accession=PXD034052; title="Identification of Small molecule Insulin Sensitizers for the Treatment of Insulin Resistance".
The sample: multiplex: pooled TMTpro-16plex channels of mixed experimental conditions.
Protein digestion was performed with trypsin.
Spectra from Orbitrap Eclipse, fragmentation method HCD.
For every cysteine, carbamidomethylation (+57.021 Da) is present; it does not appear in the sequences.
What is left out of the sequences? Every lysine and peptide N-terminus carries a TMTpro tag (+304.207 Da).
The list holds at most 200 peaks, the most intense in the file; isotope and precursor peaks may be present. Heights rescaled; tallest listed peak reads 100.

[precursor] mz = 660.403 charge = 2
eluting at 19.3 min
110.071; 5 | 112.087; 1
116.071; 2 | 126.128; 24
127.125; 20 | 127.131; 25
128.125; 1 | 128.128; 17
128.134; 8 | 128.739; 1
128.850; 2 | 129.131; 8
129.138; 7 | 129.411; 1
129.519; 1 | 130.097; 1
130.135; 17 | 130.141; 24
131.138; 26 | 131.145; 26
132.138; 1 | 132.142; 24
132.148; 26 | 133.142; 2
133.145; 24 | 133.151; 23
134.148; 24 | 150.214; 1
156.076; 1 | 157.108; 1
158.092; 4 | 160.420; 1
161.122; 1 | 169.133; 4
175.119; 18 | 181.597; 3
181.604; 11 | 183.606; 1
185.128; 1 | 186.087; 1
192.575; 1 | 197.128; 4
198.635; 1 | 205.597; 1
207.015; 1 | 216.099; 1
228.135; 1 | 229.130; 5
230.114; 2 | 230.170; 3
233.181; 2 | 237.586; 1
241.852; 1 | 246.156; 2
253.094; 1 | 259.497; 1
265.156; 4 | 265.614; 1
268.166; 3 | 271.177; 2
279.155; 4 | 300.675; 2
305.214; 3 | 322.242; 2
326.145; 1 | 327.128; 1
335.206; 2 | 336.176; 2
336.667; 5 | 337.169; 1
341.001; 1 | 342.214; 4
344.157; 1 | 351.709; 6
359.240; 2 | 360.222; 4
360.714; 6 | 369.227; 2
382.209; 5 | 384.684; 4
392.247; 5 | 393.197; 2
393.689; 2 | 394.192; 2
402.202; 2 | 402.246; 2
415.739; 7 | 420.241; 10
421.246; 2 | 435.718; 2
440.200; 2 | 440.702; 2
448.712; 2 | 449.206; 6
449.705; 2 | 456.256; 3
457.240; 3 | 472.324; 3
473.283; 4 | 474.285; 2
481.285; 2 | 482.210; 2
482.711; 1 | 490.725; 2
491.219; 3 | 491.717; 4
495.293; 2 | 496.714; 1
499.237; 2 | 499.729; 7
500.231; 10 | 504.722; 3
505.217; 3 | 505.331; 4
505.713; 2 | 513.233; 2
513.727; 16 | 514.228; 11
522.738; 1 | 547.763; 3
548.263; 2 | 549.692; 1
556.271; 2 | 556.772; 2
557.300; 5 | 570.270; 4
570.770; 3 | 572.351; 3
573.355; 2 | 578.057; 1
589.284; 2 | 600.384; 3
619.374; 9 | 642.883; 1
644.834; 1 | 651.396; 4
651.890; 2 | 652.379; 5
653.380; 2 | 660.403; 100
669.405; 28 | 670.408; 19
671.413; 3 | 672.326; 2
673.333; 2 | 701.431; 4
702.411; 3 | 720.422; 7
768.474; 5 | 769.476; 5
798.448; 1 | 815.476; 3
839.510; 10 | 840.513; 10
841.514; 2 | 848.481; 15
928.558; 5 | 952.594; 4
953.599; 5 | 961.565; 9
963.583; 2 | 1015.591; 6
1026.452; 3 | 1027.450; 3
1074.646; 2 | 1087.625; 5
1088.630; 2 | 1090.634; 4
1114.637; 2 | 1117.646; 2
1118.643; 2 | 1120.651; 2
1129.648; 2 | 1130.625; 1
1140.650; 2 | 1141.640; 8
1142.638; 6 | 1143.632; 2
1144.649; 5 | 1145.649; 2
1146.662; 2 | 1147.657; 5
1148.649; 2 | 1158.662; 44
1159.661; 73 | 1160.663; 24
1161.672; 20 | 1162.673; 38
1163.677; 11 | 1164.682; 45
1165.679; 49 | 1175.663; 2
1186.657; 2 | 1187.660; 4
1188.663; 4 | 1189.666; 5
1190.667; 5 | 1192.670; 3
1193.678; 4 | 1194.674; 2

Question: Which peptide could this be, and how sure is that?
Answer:
* SINTQLLAR (prob. 0.99)

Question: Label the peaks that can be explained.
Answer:
precursor^2: 660.40
reporter: 131.15
reporter: 131.14
reporter: 132.15
reporter: 127.13
reporter: 130.14
reporter: 134.15
reporter: 133.15
reporter: 132.14
reporter: 126.13
reporter: 133.15
reporter: 127.13
y1: 175.12
reporter: 128.13
reporter: 130.14
b5: 848.48
b3: 619.37
b6: 961.57
reporter: 128.13
reporter: 129.13
reporter: 129.14
b4: 720.42
y8: 928.56
y2-NH3: 229.13
b1: 392.25
y1-NH3: 158.09
y6: 701.43
y3-NH3: 342.21
precursor-H2O^2: 651.40
b2: 505.33
y5: 600.38
y7: 815.48
b4-H2O: 702.41
y4: 472.32
whole tag: 305.21
y2: 246.16
b7: 1074.65
y3: 359.24
reporter: 133.14
precursor-NH3^2: 651.89
y7-NH3: 798.45
reporter: 132.14
y1-H2O: 157.11
reporter: 128.13
imm R-NH3: 112.09